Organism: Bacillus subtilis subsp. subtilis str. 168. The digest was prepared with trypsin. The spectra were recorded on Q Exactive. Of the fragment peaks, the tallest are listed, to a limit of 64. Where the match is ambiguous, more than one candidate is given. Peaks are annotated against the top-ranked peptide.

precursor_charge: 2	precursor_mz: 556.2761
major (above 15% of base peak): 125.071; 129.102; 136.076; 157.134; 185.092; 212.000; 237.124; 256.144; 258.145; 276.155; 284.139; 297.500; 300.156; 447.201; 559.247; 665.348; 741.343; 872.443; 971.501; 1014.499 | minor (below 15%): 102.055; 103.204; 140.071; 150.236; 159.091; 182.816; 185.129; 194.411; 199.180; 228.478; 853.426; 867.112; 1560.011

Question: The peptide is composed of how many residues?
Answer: Its length is 8 residues.

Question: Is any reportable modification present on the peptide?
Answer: No modification to report.

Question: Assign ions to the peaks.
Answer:
102.055 imm(E)
129.102 y1-H2O
136.076 imm(Y)
159.091 imm(W)
256.144 a2
258.145 y2-H2O
276.155 y2
284.139 b2
447.201 b3
665.348 y5
1014.499 y7

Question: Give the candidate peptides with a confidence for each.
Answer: PWYFLEEK 95%

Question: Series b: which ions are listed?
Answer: b2 and b3.

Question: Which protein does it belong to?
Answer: Succinate dehydrogenase flavoprotein subunit (sdhA, P08065), residues 268 to 275.